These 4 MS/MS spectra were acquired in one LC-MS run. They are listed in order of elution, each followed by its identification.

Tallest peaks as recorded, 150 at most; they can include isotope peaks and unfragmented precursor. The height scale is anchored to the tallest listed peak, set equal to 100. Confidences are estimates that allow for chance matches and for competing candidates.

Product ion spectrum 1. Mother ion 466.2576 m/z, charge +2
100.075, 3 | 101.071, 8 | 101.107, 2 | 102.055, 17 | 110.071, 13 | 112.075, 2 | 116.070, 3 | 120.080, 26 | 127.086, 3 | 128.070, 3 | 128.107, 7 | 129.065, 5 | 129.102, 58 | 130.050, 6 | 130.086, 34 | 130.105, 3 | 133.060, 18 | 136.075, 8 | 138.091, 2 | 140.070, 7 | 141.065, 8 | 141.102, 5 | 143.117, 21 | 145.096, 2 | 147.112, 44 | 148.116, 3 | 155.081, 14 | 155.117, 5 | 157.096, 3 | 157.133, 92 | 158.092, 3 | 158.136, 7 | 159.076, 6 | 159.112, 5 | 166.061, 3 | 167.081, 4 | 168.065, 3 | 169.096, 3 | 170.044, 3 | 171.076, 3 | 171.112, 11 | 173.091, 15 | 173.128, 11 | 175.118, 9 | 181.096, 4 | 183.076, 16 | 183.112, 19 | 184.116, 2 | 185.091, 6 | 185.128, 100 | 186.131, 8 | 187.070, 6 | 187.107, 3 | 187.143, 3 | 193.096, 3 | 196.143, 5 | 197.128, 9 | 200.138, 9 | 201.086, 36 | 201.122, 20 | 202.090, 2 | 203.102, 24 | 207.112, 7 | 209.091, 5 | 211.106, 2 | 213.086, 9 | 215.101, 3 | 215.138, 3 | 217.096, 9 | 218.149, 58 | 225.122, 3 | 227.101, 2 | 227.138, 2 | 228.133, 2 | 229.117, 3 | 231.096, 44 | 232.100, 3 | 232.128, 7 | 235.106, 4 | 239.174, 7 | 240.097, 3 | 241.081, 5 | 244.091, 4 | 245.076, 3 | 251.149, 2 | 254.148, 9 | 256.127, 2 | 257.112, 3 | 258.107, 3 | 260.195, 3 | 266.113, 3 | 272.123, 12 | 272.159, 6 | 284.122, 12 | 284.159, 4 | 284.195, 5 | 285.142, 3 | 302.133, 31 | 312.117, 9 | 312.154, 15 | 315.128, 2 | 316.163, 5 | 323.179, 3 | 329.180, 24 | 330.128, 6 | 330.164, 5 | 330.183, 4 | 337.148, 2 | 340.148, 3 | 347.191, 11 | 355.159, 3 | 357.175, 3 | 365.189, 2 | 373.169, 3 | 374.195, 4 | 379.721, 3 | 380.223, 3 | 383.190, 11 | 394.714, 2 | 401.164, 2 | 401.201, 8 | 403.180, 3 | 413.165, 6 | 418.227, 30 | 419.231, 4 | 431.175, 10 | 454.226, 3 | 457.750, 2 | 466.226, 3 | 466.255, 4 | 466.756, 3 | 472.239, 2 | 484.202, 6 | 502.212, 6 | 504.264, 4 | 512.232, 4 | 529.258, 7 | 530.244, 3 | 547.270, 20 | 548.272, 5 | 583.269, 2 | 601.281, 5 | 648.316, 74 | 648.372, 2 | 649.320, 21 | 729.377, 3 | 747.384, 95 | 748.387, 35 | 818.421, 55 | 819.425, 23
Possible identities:
- IAVTEAEAK (secure)
Calculated monoisotopic mass: 930.5022 Da; Explained intensity: 72%
Marked peaks:
y1 147.112
y2 218.149
y3 347.191
y4 418.227
y5 547.270
y6 648.316
y7 747.384
y7²⁺ 374.195
y8 818.421
b2 185.128
b3 284.195
y1-H2O 129.102
y1-NH3 130.086
y2-H2O 200.138
y2-NH3 201.122
y3-H2O 329.180
y3-NH3 330.164
y4-NH3 401.201
y5-H2O 529.258
y5-NH3 530.244
y7-H2O 729.377
y7-H2O²⁺ 365.189
a2 157.133
p²⁺ 466.255
internal-AV-CO 143.117
internal-AV 171.112
internal-EA-CO 173.091
internal-EA-H2O 183.076
internal-EA 201.086
internal-TE-CO 203.102
internal-TE-H2O 213.086
internal-TE 231.096
internal-AVT-H2O 254.148
internal-AEA 272.123
internal-AVT 272.159
internal-TEA-H2O 284.122
internal-TEA 302.133
internal-EAE-H2O 312.117
internal-EAE 330.128
internal-EAEA 401.164
internal-TEAE 431.175
immonium K 101.107
immonium E 102.055
y1-H2O 13C 130.105
y1 13C 148.116
a2 13C 158.136
b2 13C 186.131
internal-EA 13C 202.090
internal-TE 13C 232.100
y3-H2O 13C 330.183
y4 13C 419.231
p²⁺ 13C 466.756
y5 13C 548.272
y6 13C 649.320
y7 13C 748.387
y8 13C 819.425

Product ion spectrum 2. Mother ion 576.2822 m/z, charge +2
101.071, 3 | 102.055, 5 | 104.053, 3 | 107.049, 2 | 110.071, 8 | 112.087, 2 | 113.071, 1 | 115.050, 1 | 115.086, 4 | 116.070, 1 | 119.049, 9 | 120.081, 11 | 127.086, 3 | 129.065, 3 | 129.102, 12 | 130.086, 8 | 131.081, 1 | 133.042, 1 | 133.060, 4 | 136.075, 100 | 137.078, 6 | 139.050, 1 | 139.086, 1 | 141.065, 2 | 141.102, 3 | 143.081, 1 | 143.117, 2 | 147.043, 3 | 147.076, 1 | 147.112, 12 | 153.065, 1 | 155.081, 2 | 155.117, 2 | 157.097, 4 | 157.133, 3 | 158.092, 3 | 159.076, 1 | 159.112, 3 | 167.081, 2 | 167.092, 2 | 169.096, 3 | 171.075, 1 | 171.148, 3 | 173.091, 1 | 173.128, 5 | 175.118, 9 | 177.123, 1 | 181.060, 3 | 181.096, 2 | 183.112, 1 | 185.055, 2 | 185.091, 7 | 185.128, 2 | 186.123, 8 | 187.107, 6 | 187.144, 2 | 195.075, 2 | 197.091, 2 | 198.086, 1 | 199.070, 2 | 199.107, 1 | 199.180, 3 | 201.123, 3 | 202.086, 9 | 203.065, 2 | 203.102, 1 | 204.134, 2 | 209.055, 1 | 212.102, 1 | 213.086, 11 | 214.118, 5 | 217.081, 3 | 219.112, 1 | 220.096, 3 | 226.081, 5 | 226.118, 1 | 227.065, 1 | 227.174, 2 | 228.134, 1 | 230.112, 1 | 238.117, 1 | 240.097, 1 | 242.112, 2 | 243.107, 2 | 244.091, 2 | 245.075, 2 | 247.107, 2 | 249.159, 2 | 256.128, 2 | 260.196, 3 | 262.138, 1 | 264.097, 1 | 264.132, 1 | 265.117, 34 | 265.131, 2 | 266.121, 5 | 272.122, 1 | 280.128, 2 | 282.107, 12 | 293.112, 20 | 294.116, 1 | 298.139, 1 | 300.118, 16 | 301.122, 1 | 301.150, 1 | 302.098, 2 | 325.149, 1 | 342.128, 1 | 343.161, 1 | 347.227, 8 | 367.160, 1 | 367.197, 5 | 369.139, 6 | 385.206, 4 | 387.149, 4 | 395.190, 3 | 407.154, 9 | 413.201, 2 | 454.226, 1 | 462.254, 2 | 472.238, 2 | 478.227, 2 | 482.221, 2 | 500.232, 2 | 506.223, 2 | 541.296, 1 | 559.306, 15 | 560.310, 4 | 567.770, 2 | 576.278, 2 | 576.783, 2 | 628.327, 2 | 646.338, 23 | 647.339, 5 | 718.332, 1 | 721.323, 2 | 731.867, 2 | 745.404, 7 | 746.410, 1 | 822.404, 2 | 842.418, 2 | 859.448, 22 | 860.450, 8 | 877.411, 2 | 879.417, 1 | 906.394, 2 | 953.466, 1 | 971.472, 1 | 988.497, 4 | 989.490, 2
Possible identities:
- YENVSPDSIK (secure)
Calculated monoisotopic mass: 1150.5506 Da; Explained intensity: 67%
Marked peaks:
y1 147.112
y2 260.196
y3 347.227
y4 462.254
y5 559.306
y6 646.338
y7 745.404
y8 859.448
y9 988.497
b2 293.112
b3 407.154
b4 506.223
y1-H2O 129.102
y1-NH3 130.086
y5-H2O 541.296
y6-H2O 628.327
y8-NH3 842.418
y9-NH3 971.472
a2 265.117
a4 478.227
p-NH3²⁺ 567.770
p²⁺ 576.278
internal-SP-CO 157.097
internal-VS-CO 159.112
internal-SP-H2O 167.081
internal-VS-H2O 169.096
internal-SI-CO 173.128
internal-SI-H2O 183.112
internal-DS-H2O 185.055
internal-SP 185.091
internal-NV-CO 186.123
internal-VS 187.107
internal-SI 201.123
internal-DS 203.065
internal-PD 213.086
internal-NV 214.118
internal-EN-H2O 226.081
internal-EN 244.091
internal-SPD-H2O 282.107
internal-SPD 300.118
internal-NVS 301.150
internal-ENV-H2O 325.149
internal-ENV 343.161
internal-SPDS 387.149
internal-PDSI 413.201
immonium E 102.055
immonium Y 136.075
immonium Y 13C 137.078
a2 13C 266.121
b2 13C 294.116
internal-SPD 13C 301.122
y5 13C 560.310
p²⁺ 13C 576.783
y6 13C 647.339
y7 13C 746.410
y8 13C 860.450

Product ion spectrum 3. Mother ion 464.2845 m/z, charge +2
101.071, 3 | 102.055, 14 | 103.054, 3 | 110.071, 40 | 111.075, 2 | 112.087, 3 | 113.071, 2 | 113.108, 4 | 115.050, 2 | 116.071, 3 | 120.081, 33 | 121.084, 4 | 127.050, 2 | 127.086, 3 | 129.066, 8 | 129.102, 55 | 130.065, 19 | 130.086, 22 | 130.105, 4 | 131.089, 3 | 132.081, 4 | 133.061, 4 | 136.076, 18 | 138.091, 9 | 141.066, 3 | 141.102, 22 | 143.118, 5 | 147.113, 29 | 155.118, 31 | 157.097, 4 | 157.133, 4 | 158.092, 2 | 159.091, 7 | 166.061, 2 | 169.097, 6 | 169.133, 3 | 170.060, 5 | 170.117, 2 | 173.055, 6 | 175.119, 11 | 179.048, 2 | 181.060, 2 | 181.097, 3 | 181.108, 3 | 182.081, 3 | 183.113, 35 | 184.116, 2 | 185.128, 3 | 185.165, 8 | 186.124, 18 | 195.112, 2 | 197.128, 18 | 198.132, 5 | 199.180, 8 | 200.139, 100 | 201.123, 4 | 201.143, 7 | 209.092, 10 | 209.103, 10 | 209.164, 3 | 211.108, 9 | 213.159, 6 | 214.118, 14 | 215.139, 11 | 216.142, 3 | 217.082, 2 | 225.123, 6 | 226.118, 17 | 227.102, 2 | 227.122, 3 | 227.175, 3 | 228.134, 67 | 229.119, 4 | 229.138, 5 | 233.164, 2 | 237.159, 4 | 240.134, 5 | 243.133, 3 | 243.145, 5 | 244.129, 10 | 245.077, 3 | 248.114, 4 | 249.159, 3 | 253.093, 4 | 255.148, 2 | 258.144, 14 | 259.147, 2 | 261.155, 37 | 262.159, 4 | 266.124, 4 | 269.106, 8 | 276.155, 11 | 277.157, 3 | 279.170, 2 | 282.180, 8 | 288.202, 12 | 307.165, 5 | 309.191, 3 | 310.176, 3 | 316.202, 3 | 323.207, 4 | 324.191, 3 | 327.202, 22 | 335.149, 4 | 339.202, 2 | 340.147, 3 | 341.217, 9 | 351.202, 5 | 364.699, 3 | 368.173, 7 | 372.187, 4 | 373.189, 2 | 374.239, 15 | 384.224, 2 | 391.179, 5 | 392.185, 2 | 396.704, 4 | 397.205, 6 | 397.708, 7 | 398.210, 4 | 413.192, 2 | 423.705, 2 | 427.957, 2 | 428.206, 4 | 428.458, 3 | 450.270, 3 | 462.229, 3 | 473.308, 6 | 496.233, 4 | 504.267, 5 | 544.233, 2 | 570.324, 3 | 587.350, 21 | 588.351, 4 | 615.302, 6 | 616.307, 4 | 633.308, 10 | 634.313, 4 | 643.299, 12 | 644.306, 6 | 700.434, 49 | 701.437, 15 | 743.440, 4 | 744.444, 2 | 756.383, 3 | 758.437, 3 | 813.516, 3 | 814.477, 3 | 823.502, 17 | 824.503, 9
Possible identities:
- NLLNVINK (secure)
Calculated monoisotopic mass: 926.5549 Da; Explained intensity: 40%
Marked peaks:
y1 147.113
y2 261.155
y3 374.239
y4 473.308
y4²⁺ 237.159
y5 587.350
y6 700.434
y7 813.516
b2 228.134
b3 341.217
y1-H2O 129.102
y1-NH3 130.086
y2-H2O 243.145
y2-NH3 244.129
y5-NH3 570.324
b2-NH3 211.108
b3-H2O 323.207
b3-NH3 324.191
a2 200.139
internal-LNV 327.202
y1-H2O 13C 130.105
y1-NH3 13C 131.089
a2 13C 201.143
b2 13C 229.138
y2 13C 262.159
y5 13C 588.351
y6 13C 701.437
Apparently also in the isolation window: VMHAGFIEIDEK, charge 3, m/z 463.57; its peaks: y2 276.155, b3 368.173, y3 391.179, b5 496.233, y4 504.267, y5 633.308, b6 643.299, b7 756.383

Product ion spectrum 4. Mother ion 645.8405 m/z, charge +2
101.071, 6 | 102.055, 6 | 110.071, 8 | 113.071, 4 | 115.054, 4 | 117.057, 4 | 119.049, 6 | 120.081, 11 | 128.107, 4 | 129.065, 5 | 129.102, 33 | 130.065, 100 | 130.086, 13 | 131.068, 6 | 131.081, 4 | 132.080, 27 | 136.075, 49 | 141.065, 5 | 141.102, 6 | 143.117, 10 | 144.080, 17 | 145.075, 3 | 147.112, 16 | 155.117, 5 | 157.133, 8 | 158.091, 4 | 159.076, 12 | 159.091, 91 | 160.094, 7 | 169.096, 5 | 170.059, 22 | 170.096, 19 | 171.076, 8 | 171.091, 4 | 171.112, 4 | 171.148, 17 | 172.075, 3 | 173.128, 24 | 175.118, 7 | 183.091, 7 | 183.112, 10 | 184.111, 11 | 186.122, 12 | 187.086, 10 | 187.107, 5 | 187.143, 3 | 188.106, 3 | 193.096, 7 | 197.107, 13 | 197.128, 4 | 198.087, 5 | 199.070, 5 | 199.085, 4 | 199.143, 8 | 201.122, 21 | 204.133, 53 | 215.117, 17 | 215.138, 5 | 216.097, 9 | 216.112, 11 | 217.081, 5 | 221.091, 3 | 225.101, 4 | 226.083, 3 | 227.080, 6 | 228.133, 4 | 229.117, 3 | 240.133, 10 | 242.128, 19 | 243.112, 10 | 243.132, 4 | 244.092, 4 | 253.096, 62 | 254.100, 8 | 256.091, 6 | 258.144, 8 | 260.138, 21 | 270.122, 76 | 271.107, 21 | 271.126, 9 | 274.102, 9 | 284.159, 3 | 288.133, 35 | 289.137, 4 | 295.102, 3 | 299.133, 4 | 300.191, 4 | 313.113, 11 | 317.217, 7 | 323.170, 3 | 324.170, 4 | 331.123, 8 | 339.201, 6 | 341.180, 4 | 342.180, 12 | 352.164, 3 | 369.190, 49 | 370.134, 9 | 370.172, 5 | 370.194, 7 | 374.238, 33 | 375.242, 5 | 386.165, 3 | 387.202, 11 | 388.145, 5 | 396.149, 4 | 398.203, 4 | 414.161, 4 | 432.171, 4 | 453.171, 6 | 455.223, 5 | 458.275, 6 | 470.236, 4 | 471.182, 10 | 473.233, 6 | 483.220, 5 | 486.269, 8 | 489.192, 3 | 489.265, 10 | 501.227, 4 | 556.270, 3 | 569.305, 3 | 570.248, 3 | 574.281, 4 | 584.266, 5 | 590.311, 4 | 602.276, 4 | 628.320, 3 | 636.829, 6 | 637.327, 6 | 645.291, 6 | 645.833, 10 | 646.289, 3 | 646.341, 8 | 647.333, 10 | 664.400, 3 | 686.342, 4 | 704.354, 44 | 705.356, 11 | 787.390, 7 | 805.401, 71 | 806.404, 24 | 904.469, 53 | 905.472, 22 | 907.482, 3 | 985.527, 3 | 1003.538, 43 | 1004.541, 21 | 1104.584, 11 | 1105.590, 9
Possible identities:
- WTVVTGGTDGIGK (secure)
Calculated monoisotopic mass: 1289.6616 Da; Explained intensity: 58%
Marked peaks:
y1 147.112
y2 204.133
y3 317.217
y4 374.238
y5 489.265
y6 590.311
y7²⁺ 324.170
y8 704.354
y9 805.401
y10 904.469
y11 1003.538
y12 1104.584
b2 288.133
b3 387.202
b4 486.269
y1-H2O 129.102
y1-NH3 130.086
y2-H2O 186.122
y2-NH3 187.107
y3-NH3 300.191
y8-H2O 686.342
y9-H2O 787.390
y11-H2O 985.527
b2-H2O 270.122
b3-H2O 369.190
b5-H2O 569.305
a2 260.138
a4 458.275
p-H2O²⁺ 636.829
p²⁺ 645.833
internal-TG-CO 131.081
internal-TG-H2O 141.065
internal-GI-CO 143.117
internal-TG 159.076
internal-GI 171.112
internal-VV-CO 171.148
internal-TV-CO 173.128
internal-TV-H2O 183.112
internal-TGG-H2O 198.087
internal-TD-H2O 199.070
internal-VV 199.143
internal-TV 201.122
internal-TGG 216.097
internal-TD 217.081
internal-GIG 228.133
internal-VTG-H2O 240.133
internal-GTD-H2O 256.091
internal-VTG 258.144
internal-GTD 274.102
internal-GGTD 331.123
immonium W 159.091
immonium W 13C 160.094
b2-H2O 13C 271.126
b2 13C 289.137
b3-H2O 13C 370.194
y4 13C 375.242
p-H2O²⁺ 13C 637.327
p²⁺ 13C 646.341
y8 13C 705.356
y9 13C 806.404
y10 13C 905.472
y11 13C 1004.541
y12 13C 1105.590

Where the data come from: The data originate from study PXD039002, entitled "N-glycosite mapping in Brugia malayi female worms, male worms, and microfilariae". Organism(s): Brugia malayi. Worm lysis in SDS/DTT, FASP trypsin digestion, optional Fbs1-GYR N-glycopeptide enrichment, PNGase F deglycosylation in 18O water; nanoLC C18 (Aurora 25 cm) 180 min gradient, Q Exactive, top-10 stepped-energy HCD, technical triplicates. Experimental condition: material: microfilariae; time: microfilariae; treatment: PNGase F deglycosylation in 18O water; extract: total tryptic peptides (no enrichment). For digestion, trypsin was used. MS2 spectra: HCD, acquired on Q Exactive.